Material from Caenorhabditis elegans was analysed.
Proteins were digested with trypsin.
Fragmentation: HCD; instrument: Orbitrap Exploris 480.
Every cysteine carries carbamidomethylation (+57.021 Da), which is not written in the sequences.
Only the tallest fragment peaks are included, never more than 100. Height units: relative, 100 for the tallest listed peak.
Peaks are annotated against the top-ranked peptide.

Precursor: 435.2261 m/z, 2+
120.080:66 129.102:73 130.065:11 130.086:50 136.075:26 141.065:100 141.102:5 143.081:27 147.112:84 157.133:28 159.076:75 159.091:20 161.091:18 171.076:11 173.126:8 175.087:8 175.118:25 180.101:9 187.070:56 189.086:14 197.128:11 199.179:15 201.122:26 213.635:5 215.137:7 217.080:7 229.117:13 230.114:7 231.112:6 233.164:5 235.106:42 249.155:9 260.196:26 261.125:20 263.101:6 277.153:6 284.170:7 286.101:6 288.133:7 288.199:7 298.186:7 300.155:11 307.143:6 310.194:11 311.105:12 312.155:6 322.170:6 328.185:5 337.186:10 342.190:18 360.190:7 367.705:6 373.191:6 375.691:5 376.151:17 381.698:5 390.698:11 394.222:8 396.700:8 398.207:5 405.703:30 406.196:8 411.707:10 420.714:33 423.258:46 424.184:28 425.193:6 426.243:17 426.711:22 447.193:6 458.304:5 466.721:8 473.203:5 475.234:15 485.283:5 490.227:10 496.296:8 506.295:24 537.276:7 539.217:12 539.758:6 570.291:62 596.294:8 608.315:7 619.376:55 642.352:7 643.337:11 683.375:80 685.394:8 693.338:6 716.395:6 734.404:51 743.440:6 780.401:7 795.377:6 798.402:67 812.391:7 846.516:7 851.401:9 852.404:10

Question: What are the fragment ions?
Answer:
y1 147.112
y2 260.196
y3 423.258
y4 570.291
y5 683.375
y5²⁺ 342.190
y6 798.402
b2 187.070
b3 300.155
b4 447.193
y1-H2O 129.102
y1-NH3 130.086
y4-CH4SO 506.295
y5-CH4SO 619.376
y5-CH4SO²⁺ 310.194
y6-CH4SO 734.404
y6-H2O²⁺ 390.698
a2 159.076
parent-NH3²⁺ 426.711
int. DLM(+15.99) 376.151
int. LM(+15.99)Y 424.184
int. DLM(+15.99)Y 539.217
Imm-Y 136.075

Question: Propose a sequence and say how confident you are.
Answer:
1) ADLM(+15.99)YLK, 99%